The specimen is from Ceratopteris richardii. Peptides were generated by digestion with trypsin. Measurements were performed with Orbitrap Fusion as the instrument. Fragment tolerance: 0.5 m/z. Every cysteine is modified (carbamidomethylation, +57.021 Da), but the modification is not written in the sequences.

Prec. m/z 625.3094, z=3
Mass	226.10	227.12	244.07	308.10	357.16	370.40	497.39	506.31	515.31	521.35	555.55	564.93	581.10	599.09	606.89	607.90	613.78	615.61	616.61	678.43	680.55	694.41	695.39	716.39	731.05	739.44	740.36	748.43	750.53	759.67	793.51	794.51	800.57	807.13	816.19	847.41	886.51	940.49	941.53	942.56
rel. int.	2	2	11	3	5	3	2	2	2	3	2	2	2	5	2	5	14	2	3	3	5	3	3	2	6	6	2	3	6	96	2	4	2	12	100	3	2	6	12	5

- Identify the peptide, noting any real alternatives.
  DQIGTYFYFPSTGLHK (confidence 99%)

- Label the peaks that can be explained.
  816.19 is y14++; 759.67 is y13++; 807.13 is y14-H2O++; 244.07 is b2; 599.09 is y10++; 680.55 is y11++; 607.90 is b10-H2O++; 357.16 is b3; 370.40 is y7++; 678.43 is b6; 515.31 is b5; 227.12 is b2-NH3; 886.51 is y8

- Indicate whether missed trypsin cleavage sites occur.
  None present.